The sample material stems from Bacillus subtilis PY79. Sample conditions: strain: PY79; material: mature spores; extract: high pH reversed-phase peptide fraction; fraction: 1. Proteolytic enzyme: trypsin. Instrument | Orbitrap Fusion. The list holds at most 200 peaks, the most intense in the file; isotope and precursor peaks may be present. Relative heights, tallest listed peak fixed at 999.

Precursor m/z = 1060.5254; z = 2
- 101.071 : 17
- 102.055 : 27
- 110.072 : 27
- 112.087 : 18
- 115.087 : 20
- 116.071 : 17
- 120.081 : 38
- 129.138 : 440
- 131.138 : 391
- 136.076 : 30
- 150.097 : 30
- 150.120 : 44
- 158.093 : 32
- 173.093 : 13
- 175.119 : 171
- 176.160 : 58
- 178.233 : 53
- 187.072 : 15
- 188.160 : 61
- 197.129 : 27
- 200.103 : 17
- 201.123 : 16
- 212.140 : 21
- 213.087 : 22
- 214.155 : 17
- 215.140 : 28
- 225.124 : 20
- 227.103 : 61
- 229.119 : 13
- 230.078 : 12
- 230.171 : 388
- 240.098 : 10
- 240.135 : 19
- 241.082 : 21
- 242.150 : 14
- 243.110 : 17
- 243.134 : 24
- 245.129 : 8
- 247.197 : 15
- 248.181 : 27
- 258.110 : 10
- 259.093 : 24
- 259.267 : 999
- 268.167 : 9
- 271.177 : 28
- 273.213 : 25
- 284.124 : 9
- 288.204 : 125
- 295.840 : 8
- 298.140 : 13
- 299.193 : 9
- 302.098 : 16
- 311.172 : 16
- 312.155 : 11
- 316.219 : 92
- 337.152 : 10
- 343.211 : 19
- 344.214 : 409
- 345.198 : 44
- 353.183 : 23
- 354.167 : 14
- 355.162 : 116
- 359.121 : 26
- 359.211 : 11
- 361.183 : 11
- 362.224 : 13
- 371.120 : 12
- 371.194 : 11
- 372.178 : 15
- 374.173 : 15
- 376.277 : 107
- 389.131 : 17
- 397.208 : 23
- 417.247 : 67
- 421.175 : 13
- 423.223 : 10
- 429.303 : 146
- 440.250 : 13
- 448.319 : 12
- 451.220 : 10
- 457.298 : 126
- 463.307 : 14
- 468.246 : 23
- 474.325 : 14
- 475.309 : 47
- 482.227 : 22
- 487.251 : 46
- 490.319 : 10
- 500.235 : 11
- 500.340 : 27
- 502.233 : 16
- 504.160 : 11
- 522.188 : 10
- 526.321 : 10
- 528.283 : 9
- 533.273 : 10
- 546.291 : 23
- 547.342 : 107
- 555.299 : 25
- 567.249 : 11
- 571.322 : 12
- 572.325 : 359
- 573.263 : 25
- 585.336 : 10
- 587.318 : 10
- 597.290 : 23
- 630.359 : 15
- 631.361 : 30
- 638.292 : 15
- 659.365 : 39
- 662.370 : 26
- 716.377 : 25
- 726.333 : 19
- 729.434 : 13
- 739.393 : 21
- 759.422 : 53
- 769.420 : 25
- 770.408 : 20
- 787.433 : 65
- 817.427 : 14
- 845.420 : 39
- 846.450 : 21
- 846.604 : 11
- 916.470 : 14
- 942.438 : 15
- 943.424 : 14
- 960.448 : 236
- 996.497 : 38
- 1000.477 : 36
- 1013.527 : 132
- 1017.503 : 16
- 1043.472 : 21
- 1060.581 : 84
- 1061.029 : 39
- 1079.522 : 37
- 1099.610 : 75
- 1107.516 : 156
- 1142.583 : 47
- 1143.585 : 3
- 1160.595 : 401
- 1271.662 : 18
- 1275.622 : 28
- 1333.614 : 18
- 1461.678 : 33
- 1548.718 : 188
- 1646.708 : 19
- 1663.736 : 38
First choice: (tmt)-NIN(deam)SGEDFPEQLEELR
Estimated confidence: 0.99
Next best: none in contention
PTMs: a TMT 6/10/11-plex tag on the N-terminus and deamidation on N3
Calculated monoisotopic mass: 2119.0272 Da
Error: +4.2 ppm
Matched intensity: 64%
Bond coverage: 14 of 15
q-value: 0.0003
Precursor neutral mass: 2119.036 Da
Marked peaks: 129.138 reporter, 344.214 b_1, 1160.595 y_9, 131.138 reporter, 230.171 cleaved tag, 572.325 b_3, 960.448 b_7, 1548.718 y_13, 175.119 y_1, 1107.516 b_8, 429.303 a_2, 1013.527 y_8, 457.298 b_2, 288.204 y_2, 355.162 int. PEQ, 316.219 a_1, 417.247 y_3, 787.433 y_6, 227.103 int. PE, 1142.583 y_9-H2O, 845.420 b_6, 120.081 Imm-F, 1663.736 y_14, 996.497 y_8-NH3, 1079.522 a_8, 1461.678 b_11, 158.093 y_1-NH3, 271.177 y_2-NH3, 215.140 int. LE-CO, 1275.622 y_10, 102.055 Imm-E, 769.420 y_6-H2O, 716.377 b_5, 555.299 b_3-NH3, 259.093 int. EE, 243.134 int. LE, 468.246 int. PEQL, 597.290 int. PEQLE, 546.291 y_4, 353.183 int. EQL-H2O, 241.082 int. EE-H2O, 225.124 int. LE-H2O, 770.408 y_6-NH3, 726.333 int. PEQLEE, 1646.708 y_14-NH3, 1333.614 b_10, 112.087 Imm-R-NH3, 214.155 int. QL-CO, 101.071 Imm-Q, 389.131 int. N(deam)SGE, 502.233 int. FPEQ, 201.123 int. IN(deam)-CO, 302.098 int. GED, 374.173 int. FPE, 942.438 b_7-H2O, 372.178 int. LEE, 187.072 int. GE, 354.167 int. LEE-H2O, 943.424 b_7-NH3, 242.150 int. QL, 916.470 y_7, 817.427 a_6, 229.119 int. IN(deam), 500.235 int. EQLE, 371.194 int. EQL, 258.110 int. EQ, 240.098 int. EQ-H2O, 337.152 int. PEQ-H2O, 528.283 y_4-H2O, 245.129 int. FP, 1143.585 y_9-H2O M+1